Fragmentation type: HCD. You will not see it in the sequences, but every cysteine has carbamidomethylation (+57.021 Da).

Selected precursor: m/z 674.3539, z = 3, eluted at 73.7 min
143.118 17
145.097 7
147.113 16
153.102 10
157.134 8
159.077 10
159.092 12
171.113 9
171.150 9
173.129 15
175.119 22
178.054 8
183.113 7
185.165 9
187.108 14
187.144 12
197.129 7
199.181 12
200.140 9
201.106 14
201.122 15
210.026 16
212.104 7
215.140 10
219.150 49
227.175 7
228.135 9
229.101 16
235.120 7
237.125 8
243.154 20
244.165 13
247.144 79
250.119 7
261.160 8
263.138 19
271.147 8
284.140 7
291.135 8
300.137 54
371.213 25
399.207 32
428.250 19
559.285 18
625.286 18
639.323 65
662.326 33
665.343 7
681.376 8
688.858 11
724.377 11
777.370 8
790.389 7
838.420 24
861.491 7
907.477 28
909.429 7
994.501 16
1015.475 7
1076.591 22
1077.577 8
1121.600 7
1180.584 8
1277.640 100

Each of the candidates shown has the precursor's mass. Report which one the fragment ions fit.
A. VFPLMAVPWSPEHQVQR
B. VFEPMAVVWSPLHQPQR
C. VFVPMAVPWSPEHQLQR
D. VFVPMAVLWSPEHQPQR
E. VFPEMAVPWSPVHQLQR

(C)
Matching the b and y ions to the spectrum gives 2 for A, 3 for B, 11 for C, 8 for D and 3 for E.

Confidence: secure, 99%
Identified fragments: 159.092 (imm(W)); 175.119 (y1); 219.150 (a2); 247.144 (b2); 300.137 (int. PMA); 399.207 (int. VPMA); 559.285 (y14+++); 639.323 (y10++); 681.376 (y5); 688.858 (y11++); 724.377 (y12++); 838.420 (y14++); 907.477 (y7); 994.501 (y8); 1180.584 (y9); 1277.640 (y10)